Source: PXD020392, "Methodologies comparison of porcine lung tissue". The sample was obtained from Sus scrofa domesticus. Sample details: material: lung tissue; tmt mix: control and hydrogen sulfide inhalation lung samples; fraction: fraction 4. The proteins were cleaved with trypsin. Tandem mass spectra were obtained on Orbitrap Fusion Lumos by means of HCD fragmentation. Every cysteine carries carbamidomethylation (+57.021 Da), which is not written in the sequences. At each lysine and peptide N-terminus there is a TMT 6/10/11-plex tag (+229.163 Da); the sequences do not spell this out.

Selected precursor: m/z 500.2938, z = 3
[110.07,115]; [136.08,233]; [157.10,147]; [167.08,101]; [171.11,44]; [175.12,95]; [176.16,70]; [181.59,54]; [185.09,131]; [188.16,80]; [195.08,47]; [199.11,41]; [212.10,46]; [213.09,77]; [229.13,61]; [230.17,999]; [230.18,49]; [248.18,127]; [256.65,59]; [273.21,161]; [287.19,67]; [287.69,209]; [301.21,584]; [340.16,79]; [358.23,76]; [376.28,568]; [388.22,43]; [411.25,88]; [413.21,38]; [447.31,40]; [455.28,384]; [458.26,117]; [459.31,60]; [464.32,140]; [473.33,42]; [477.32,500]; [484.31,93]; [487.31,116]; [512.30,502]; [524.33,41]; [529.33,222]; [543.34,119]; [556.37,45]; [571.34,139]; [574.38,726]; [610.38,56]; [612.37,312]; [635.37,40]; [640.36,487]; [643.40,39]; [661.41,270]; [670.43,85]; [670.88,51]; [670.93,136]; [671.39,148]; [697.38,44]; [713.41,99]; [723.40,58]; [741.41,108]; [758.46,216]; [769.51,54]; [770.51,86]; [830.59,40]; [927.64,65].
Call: APGGQTPSPTK, probability 0.99
PTMs: only the fixed ones
Chemical formula: C60[13C]8H113N15[15N]2O20
Precursor error: +2.6 ppm
Explained intensity: 69%
Bonds covered: 9 of 10
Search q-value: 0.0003
Measured neutral mass: 1497.860 Da
Fragment annotation:
376.28 y1
477.32 y2
574.38 y3
287.69 y3^2
661.41 y4
758.46 y5
301.21 b1
455.28 b3
512.30 b4
640.36 b5
741.41 b6
459.31 y2-H2O
556.37 y3-H2O
643.40 y4-H2O
723.40 b6-H2O
273.21 a1
484.31 a4
612.37 a5
713.41 a6
157.10 internal PS-CO
167.08 internal PS-H2O
171.11 internal TP-CO
185.09 internal PS
199.11 internal TP
212.10 internal PGG
340.16 internal PGGQ
230.17 cleaved tag